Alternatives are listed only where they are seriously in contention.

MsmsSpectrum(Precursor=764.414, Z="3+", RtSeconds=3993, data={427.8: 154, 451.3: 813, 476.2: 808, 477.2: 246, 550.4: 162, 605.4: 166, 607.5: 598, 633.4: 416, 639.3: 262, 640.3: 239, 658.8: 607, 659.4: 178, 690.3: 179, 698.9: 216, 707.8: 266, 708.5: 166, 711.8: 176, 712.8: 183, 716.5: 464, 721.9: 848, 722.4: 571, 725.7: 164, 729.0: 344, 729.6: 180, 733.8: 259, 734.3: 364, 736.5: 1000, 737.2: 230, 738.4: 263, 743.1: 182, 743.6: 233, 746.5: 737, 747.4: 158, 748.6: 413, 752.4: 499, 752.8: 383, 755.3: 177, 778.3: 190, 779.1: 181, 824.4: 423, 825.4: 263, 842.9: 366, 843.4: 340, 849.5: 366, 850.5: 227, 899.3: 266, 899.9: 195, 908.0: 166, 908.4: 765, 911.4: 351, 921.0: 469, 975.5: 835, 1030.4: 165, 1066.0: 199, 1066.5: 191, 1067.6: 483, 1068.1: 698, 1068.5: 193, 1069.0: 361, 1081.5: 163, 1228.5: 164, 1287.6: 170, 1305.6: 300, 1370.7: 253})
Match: (+304.21)-AVQQEDGSWHIEGVK(+304.21), probability 99%
Mods: a TMTpro tag on the N-terminus and a TMTpro tag on K15 | Molecular formula: C89[13C]14H161N23[15N]4O31 | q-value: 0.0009 | Species: Streptomyces formicae | Neutral mass: 2290.220 Da | Residues whose order the peaks leave open: A1-E5, G7-W9
Peak identities: 451.3: y1, 550.4: y2, 607.5: y3, 658.8: y9 2+, 716.5: y10 2+, 721.9: b10 2+, 736.5: y4, 778.3: b11 2+, 842.9: b12 2+, 849.5: y5, 850.5: y5 13C, 921.0: b14 2+, 975.5: b6, 1287.6: b9-H2O, 1305.6: b9

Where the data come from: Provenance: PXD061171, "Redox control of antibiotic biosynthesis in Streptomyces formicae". The sample was sourced from Streptomyces formicae. Sample details: material: whole-cell biomass; medium: SFM agar; time: 5 days growth. Digest: trypsin. Mass spectrometer Orbitrap Eclipse, fragmentation CID. Fragment tolerance: 0.5 m/z.